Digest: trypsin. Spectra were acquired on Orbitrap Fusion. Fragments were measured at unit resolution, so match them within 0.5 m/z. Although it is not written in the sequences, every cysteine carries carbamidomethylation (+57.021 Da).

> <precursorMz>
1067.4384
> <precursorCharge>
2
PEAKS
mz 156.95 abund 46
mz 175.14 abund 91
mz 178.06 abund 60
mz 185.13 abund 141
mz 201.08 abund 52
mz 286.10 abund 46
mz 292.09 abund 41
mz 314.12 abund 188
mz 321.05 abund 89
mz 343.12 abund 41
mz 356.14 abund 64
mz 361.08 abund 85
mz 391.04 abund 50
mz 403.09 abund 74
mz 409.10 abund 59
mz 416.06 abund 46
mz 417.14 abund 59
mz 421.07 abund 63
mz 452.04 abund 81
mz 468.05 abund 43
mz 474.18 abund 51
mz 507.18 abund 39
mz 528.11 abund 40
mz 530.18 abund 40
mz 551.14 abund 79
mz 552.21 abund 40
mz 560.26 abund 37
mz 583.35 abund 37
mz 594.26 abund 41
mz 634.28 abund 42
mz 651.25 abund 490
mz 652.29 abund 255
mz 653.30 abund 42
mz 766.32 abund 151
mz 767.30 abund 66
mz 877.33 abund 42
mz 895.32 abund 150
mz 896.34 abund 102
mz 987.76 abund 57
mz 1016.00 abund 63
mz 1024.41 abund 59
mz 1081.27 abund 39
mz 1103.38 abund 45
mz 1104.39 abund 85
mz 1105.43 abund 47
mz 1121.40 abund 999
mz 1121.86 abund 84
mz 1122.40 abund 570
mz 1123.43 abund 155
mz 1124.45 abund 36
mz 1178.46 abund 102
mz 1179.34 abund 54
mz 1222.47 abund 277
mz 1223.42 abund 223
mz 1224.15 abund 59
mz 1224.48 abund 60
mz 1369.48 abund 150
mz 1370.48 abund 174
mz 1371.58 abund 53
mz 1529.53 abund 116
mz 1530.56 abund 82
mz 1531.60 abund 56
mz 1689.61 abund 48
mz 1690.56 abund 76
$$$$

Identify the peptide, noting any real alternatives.
LAEMCCFTPEEDGSFNAR
How sure: 99%

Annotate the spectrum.
1121.40 [y10] | 651.25 [y6] | 1222.47 [y11] | 652.29 [y6 isotope] | 1223.42 [y11 isotope] | 314.12 [b3] | 766.32 [y7] | 895.32 [y8] | 1369.48 [y12] | 185.13 [b2] | 1529.53 [y13] | 896.34 [y8 isotope] | 175.14 [y1] | 1104.39 [y10-NH3] | 1530.56 [y13 isotope] | 767.30 [y7 isotope] | 1024.41 [y9] | 417.14 [a4] | 1689.61 [y14] | 1105.43 [y10-NH3 isotope] | 286.10 [a3] | 1103.38 [y10-H2O] | 877.33 [y8-H2O] | 634.28 [y6-NH3] | 343.12 [y3-NH3] | 594.26 [y5] | 507.18 [y4]